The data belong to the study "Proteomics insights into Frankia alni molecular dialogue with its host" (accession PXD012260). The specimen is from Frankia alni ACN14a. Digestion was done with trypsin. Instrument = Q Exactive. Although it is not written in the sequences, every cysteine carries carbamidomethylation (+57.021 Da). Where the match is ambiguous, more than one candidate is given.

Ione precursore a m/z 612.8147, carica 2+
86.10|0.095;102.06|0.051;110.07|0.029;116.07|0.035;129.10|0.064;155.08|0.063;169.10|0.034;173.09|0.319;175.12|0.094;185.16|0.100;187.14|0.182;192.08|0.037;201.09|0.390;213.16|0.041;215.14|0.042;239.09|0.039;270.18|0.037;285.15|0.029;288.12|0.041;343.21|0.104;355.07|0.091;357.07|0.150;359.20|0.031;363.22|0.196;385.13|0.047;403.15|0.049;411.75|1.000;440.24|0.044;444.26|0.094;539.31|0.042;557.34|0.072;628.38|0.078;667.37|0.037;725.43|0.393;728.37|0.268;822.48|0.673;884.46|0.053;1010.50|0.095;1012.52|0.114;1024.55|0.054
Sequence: AESDPPALTPAR
Confidence: 0.99
Lower-ranked matches: n/a
Modified residues: none; Calculated monoisotopic mass: 1223.6146 Da; Precursor mass error: +0.2 ppm; Share of listed intensity explained: 70%; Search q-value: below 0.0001; Protein match: CRISPR-associated protein (FRAAL0453, Q0RTH0); Residues: 89-100; Precursor neutral mass: 1223.615 Da; Order not fixed by the main ion series: A1-E2, P10-A11
Ions assigned: 86.10 (imm(L/I)) | 102.06 (imm(E)) | 169.10 (internal-PA) | 173.09 (a2) | 175.12 (y1) | 201.09 (b2) | 288.12 (b3) | 343.21 (y3) | 363.22 (y7(2+)) | 385.13 (b4-H2O) | 403.15 (b4) | 411.75 (y8(2+)) | 444.26 (y4) | 557.34 (y5) | 628.38 (y6) | 725.43 (y7) | 822.48 (y8) | 1024.55 (y10)
Further peaks fit a co-eluting peptide: TIDDLQVAGHR, charge 2, m/z 612.82; its peaks: 215.14 (b2) | 440.24 (y4) | 539.31 (y5) | 667.37 (y6) | 1010.50 (y9)